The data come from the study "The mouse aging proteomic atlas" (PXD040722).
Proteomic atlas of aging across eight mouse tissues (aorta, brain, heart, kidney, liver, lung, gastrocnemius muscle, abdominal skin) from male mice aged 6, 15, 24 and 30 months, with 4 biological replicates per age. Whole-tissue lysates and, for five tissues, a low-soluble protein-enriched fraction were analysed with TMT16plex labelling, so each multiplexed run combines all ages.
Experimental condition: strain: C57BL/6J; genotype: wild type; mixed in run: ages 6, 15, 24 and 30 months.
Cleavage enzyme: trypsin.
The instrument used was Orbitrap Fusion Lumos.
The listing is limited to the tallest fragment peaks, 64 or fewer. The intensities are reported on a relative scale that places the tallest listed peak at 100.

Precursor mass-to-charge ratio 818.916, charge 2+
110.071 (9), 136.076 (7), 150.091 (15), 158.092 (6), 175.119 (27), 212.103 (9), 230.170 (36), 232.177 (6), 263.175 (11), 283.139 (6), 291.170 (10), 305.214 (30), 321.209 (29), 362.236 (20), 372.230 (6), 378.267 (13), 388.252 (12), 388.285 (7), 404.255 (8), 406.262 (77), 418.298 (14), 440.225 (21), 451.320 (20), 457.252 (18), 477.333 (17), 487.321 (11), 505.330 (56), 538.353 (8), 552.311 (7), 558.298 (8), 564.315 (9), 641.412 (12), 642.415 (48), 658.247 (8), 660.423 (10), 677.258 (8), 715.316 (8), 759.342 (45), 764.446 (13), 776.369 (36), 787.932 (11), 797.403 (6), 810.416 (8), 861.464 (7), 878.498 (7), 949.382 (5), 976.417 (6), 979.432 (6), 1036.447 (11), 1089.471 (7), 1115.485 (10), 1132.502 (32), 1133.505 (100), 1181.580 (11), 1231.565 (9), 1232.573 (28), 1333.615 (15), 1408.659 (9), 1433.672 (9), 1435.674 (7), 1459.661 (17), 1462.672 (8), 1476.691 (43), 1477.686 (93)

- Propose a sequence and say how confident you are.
  (tmtpro)-TVPGSDW(diox)TPNAR
Certainty: strong, 90%

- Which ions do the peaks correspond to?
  [(175.119, "y1"), (457.252, "y4"), (558.298, "y5"), (776.369, "y6"), (1132.502, "y10"), (1231.565, "y11"), (406.262, "b1"), (505.330, "b2"), (861.464, "b6"), (158.092, "y1-NH3"), (440.225, "y4-NH3"), (759.342, "y6-NH3"), (1115.485, "y10-NH3"), (487.321, "b2-H2O"), (378.267, "a1"), (477.333, "a2"), (283.139, "int(PNA)"), (305.214, "whole tag")]